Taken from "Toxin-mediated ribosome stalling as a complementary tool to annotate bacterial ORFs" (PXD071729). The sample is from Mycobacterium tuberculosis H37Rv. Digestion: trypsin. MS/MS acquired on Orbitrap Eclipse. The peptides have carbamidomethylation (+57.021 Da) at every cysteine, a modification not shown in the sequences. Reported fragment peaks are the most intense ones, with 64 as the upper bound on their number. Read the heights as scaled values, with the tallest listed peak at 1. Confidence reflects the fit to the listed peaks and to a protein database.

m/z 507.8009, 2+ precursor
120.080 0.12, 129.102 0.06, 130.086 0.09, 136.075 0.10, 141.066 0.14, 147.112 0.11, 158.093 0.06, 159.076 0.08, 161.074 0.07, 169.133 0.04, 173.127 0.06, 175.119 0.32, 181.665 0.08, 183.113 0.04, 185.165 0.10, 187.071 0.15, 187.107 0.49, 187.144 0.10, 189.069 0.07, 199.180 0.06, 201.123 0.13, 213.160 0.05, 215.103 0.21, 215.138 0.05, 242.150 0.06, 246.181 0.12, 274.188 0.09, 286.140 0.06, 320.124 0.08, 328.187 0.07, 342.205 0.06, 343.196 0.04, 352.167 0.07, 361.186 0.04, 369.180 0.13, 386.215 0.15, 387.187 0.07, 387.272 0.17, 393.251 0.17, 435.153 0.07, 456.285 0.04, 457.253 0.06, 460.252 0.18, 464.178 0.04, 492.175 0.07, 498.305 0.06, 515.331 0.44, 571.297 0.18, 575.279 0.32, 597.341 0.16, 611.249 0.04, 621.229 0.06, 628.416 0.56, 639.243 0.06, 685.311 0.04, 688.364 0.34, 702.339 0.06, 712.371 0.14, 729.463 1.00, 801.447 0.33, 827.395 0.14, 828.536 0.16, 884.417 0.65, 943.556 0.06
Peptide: ADVTLQLVR (99%)
Modifications: none
Formula: C44H79N13O14
Calculated monoisotopic mass: 1013.5869 Da
Mass error: +0.3 ppm
Matched intensity: 37%
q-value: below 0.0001
From protein: Mannose-1-phosphate guanylyltransferase (manB, L7N6A5)
Location: 131-139
Organism: Mycobacterium tuberculosis
Neutral mass: 1013.587 Da
Residues the ladder does not order: none
Fragment assignments: 158.093: y_1-NH3, 159.076: a_2, 175.119: y_1, 187.071: b_2, 274.188: y_2, 286.140: b_3, 343.196: int TLQ, 369.180: b_4-H2O, 387.187: b_4, 387.272: y_3, 456.285: int TLQL, 498.305: y_4-NH3, 515.331: y_4, 628.416: y_5, 729.463: y_6, 828.536: y_7, 943.556: y_8
Probably co-isolated: MGDDGFFVK, charge 2, m/z 508.23; its peaks: 147.112: y_1, 189.069: b_2, 246.181: y_2, 393.251: y_3, 597.341: y_5, 712.371: y_6, 827.395: y_7, 884.417: y_8